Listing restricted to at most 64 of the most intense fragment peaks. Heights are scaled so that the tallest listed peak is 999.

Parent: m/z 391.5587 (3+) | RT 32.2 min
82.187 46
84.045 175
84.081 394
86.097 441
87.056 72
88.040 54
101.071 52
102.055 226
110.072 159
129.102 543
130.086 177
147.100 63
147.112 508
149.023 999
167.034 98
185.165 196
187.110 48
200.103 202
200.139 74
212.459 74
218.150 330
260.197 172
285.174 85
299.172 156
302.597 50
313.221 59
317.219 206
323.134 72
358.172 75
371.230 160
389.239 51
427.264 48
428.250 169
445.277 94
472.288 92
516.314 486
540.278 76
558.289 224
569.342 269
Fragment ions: 129.10 y1-18, 147.11 y1, 516.31 y5, 86.10 immonium L/I, 84.08 immonium K-17, 218.15 y2, 558.29 b5, 317.22 y3, 130.09 y1-17, 84.05 immonium Q-17, 428.25 y4-17, 371.23 internal LSVA, 299.17 internal VAQ, 445.28 y4, 540.28 b5-18, 358.17 b3, 200.14 y2-18, 87.06 immonium N, 88.04 a1, 101.07 immonium Q, 427.26 y4-18
Peptide: DNKLSVAQVAK (prob. 99%)
Modifications: none; Calculated monoisotopic mass: 1171.6561 Da; Error: -1.5 ppm; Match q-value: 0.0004; Order taken from the database: D1-K3, L4-S5

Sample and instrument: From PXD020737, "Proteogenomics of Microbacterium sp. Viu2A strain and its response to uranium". Sample: Microbacterium sp. Recorded for this sample: strain: Viu2A. The proteins were cleaved with trypsin. The measurements were made on Q Exactive HF.